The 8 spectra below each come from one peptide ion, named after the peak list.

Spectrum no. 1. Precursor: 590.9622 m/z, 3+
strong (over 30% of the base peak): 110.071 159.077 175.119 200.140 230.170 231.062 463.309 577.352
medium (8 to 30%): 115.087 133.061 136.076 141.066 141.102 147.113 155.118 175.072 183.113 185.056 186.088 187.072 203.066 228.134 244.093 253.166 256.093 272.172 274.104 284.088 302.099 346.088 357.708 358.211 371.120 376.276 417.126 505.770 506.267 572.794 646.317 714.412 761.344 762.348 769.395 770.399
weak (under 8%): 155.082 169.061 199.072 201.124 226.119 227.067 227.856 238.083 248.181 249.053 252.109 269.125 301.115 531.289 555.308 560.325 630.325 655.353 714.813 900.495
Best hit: LRQQENLQDDQVER
Confidence in the match: fairly high
Calculated mass: 1769.8656 Da
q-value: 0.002
Organism: Drosophila melanogaster
Explained peaks: 175.12 -> y1+, 253.17 -> b2-NH3+, 505.77 -> b8++, 506.27 -> b8++ isotope, 531.29 -> y4+, 646.32 -> y5+, 655.35 -> b5+, 761.34 -> y6+, 769.40 -> b6+

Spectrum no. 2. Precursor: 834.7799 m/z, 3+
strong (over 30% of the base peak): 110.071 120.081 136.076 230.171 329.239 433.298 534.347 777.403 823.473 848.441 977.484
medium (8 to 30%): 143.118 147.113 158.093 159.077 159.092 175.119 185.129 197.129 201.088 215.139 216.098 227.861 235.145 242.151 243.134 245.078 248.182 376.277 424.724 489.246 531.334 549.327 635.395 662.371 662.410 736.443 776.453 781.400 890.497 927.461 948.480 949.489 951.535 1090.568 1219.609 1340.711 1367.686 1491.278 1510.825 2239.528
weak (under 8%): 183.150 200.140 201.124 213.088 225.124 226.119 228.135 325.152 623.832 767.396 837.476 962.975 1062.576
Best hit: [+229.1629]-VTTMDAELEFAIQSTTTGK[+229.1629] at M+1
Confidence in the match: high
Calculated mass: 2500.3137 Da
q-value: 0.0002
Explained peaks: 120.08 -> immonium F, 159.08 -> int(TG), 185.13 -> int(AI), 201.09 -> int(AE), 215.14 -> int(EL-CO), 216.10 -> int(QS), 225.12 -> int(EL-H2O), 230.17 -> whole tag, 242.15 -> int(IQ), 243.13 -> int(EL), 329.24 -> b1+, 376.28 -> y1+, 433.30 -> y2+, 531.33 -> b3+, 534.35 -> y3+, 635.40 -> y4+, 662.37 -> b4+, 736.44 -> y5+, 777.40 -> b5+, 823.47 -> y6+, 848.44 -> b6+, 949.49 -> a7+, 951.54 -> y7+, 977.48 -> b7+, 1062.58 -> a8+, 1090.57 -> b8+, 1219.61 -> b9+

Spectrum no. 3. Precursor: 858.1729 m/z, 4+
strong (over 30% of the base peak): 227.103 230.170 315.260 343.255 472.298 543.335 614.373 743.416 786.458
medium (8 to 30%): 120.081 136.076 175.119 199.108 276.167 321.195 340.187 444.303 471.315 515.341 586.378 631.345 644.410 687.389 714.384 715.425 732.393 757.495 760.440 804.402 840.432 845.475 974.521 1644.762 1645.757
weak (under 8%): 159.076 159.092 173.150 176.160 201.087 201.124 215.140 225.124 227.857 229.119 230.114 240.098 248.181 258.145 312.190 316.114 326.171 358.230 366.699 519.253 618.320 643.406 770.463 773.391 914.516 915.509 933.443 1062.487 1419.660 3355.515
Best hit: [+229.1629]-AGIC[+57.0215]TLELSAAEPELPEVEQEEWVNETR at M+1
Confidence in the match: fairly high
Calculated mass: 3427.6656 Da
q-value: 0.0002
Organism: Drosophila melanogaster
Explained peaks: 159.09 -> immonium W, 175.12 -> y1+, 230.17 -> whole tag, 276.17 -> y2+, 358.23 -> b2+, 471.32 -> b3+, 519.25 -> y4+, 618.32 -> y5+, 631.35 -> b4+, 714.38 -> b5-H2O+, 732.39 -> b5+, 804.40 -> y6+, 845.48 -> b6+, 933.44 -> y7+, 974.52 -> b7+, 1062.49 -> y8+, 1644.76 -> y13+, 1645.76 -> y13+ isotope

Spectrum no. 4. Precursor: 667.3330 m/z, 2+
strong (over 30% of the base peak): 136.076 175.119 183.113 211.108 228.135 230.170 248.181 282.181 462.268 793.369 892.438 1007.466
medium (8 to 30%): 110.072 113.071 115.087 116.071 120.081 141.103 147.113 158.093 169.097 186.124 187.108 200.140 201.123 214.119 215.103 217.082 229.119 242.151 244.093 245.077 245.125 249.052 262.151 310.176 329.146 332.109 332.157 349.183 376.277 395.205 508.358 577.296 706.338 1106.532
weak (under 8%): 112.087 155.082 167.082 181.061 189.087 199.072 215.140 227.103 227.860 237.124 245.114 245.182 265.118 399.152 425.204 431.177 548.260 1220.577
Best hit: LNVDVSEDISSR
Confidence in the match: high
Calculated mass: 1332.6521 Da
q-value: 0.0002
Organism: Drosophila melanogaster
Explained peaks: 112.09 -> immonium R-NH3, 158.09 -> y1-NH3+, 169.10 -> int(VS-H2O), 175.12 -> y1+, 183.11 -> int(IS-H2O), 186.12 -> int(NV-CO), 187.11 -> int(VS), 189.09 -> int(SE-CO), 199.07 -> int(SE-H2O), 200.14 -> a2+, 201.12 -> int(IS), 211.11 -> b2-NH3+, 214.12 -> int(NV), 215.10 -> int(VD), 217.08 -> int(SE), 228.14 -> b2+, 229.12 -> int(DI), 245.08 -> int(ED), 245.13 -> y2-NH3+, 262.15 -> y2+, 310.18 -> b3-NH3+, 329.15 -> int(NVD), 332.11 -> int(SED), 332.16 -> y3-NH3+, 349.18 -> y3+, 425.20 -> b4-NH3+, 431.18 -> int(DVSE), 462.27 -> y4+, 577.30 -> y5+, 706.34 -> y6+, 793.37 -> y7+, 892.44 -> y8+, 1007.47 -> y9+, 1106.53 -> y10+, 1220.58 -> y11+

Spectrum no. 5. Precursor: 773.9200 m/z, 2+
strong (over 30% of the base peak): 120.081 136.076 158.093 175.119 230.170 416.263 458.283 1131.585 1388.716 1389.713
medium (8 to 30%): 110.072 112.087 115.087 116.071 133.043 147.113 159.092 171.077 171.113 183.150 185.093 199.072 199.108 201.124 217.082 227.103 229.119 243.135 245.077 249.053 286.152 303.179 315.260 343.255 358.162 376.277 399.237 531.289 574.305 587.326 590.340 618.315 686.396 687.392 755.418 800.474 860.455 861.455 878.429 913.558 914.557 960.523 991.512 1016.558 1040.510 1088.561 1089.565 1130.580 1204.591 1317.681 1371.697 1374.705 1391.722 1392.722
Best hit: [+229.1629]-LDEVSLEDIGAR at M+1
Confidence in the match: high
Calculated mass: 1544.8249 Da
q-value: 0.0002
Organism: Drosophila melanogaster
Explained peaks: 112.09 -> immonium R-NH3, 158.09 -> y1-NH3+, 175.12 -> y1+, 230.17 -> whole tag, 286.15 -> y3-NH3+, 303.18 -> y3+, 315.26 -> a1+, 343.26 -> b1+, 358.16 -> int(LED), 399.24 -> y4-NH3+, 416.26 -> y4+, 458.28 -> b2+, 531.29 -> y5+, 587.33 -> b3+, 686.40 -> b4+, 755.42 -> b5-H2O+, 860.46 -> y8+, 861.46 -> y8+ isotope, 1088.56 -> y10+, 1089.57 -> y10+ isotope, 1130.58 -> b8+, 1131.59 -> b8+ isotope

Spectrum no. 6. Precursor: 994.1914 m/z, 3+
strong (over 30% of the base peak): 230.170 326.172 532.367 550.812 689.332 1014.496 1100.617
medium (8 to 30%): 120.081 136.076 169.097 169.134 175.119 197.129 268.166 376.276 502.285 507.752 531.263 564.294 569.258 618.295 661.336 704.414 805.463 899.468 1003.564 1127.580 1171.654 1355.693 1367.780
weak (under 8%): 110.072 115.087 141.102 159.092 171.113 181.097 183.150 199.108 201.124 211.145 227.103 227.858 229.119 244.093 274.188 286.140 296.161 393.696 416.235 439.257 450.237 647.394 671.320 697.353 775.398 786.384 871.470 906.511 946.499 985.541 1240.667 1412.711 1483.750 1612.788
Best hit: [+229.1629]-GEDSAPIDLLDGAEPVAPPTTGDGVK[+229.1629] at M+1
Confidence in the match: high
Calculated mass: 2978.5490 Da
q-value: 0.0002
Organism: Drosophila melanogaster
Explained peaks: 141.10 -> int(AP-CO), 169.10 -> int(AP), 169.13 -> int(PV-CO), 171.11 -> int(VA), 181.10 -> int(PT-H2O), 183.15 -> int(PI-CO), 197.13 -> int(PV), 199.11 -> int(PT), 201.12 -> int(ID-CO), 211.15 -> int(PI), 227.10 -> int(EP), 229.12 -> int(ID), 230.17 -> whole tag, 244.09 -> int(DGA), 268.17 -> int(PVA), 286.14 -> int(LDG), 296.16 -> int(PPT), 326.17 -> int(PID), 376.28 -> y1+, 416.24 -> b2+, 439.26 -> int(PIDL), 502.29 -> y8++, 531.26 -> b3+, 532.37 -> y3+, 550.81 -> y9++, 569.26 -> int(PPTTGD), 618.30 -> b4+, 647.39 -> y4+, 661.34 -> a5+, 671.32 -> b5-H2O+, 689.33 -> b5+, 704.41 -> y5+, 786.38 -> b6+, 805.46 -> y6+, 871.47 -> a7+, 899.47 -> b7+, 906.51 -> y7+, 1003.56 -> y8+, 1014.50 -> b8+, 1100.62 -> y9+, 1127.58 -> b9+, 1171.65 -> y10+, 1240.67 -> b10+, 1355.69 -> b11+, 1367.78 -> y12+, 1412.71 -> b12+, 1483.75 -> b13+, 1612.79 -> b14+

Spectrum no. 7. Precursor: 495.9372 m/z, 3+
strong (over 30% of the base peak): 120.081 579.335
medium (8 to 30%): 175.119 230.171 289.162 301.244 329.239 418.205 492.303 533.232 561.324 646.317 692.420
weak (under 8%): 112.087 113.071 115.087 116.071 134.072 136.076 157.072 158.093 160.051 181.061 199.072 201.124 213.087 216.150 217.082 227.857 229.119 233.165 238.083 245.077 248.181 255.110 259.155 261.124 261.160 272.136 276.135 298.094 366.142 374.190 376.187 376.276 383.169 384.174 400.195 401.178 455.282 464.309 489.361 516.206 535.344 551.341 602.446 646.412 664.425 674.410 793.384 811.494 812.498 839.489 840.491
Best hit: [+229.1629]-VYSLFLDENR at M+1
Confidence in the match: high
Calculated mass: 1483.7874 Da
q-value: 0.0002
Organism: Drosophila melanogaster
Explained peaks: 112.09 -> immonium R-NH3, 120.08 -> immonium F, 136.08 -> immonium Y, 158.09 -> y1-NH3+, 175.12 -> y1+, 201.12 -> int(SL), 217.08 -> int(DE-CO), 229.12 -> int(LD), 230.17 -> whole tag, 233.17 -> int(LF-CO), 245.08 -> int(DE), 261.16 -> int(LF), 272.14 -> y2-NH3+, 289.16 -> y2+, 301.24 -> a1+, 329.24 -> b1+, 376.19 -> int(FLD), 400.20 -> y3-H2O+, 401.18 -> y3-NH3+, 418.21 -> y3+, 464.31 -> a2+, 492.30 -> b2+, 516.21 -> y4-NH3+, 533.23 -> y4+, 551.34 -> a3+, 561.32 -> b3-H2O+, 579.34 -> b3+, 646.32 -> y5+, 664.43 -> a4+, 674.41 -> b4-H2O+, 692.42 -> b4+, 793.38 -> y6+, 811.49 -> a5+, 812.50 -> a5+ isotope, 839.49 -> b5+, 840.49 -> b5+ isotope

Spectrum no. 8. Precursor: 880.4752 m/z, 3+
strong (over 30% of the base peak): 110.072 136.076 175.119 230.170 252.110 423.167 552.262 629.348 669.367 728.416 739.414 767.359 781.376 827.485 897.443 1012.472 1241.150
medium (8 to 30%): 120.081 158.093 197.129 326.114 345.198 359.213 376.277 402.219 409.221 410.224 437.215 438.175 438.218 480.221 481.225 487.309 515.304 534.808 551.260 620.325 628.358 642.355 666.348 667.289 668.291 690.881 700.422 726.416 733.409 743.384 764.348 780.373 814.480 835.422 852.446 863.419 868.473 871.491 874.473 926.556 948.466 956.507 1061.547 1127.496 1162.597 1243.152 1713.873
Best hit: [+229.1629]-DGLNVVVVEK[+229.1629]DDTYAQSATR at M+1
Confidence in the match: high
Calculated mass: 2637.4016 Da
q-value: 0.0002
Organism: Drosophila melanogaster
Explained peaks: 136.08 -> immonium Y, 158.09 -> y1-NH3+, 175.12 -> y1+, 230.17 -> whole tag, 345.20 -> b1+, 402.22 -> b2+, 487.31 -> a3+, 515.30 -> b3+, 629.35 -> b4+, 700.42 -> a5+, 728.42 -> b5+, 827.49 -> b6+, 871.49 -> b12++, 874.47 -> p-NH3+++, 897.44 -> y8+, 926.56 -> b7+, 1012.47 -> y9+, 1127.50 -> y10+

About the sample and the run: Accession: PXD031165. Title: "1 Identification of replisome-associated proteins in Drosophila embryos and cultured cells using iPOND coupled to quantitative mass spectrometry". In terms of species, the sample is from Drosophila melanogaster. EdU pulse (about 10 min) or thymidine chase (30 min), formaldehyde fixation, click biotinylation, streptavidin capture; trypsin digestion, TMT10plex labelling, MudPIT LC-MS/MS on Exploris 480 (embryos) or Q Exactive HF (S2 cells), Proteome Discoverer search results. Sample conditions: extract: iPOND streptavidin pull-down of EdU-labelled nascent chromatin; multiplexed conditions: EdU pulse and thymidine chase replicates. The protease used was trypsin. Ions fragmented via HCD.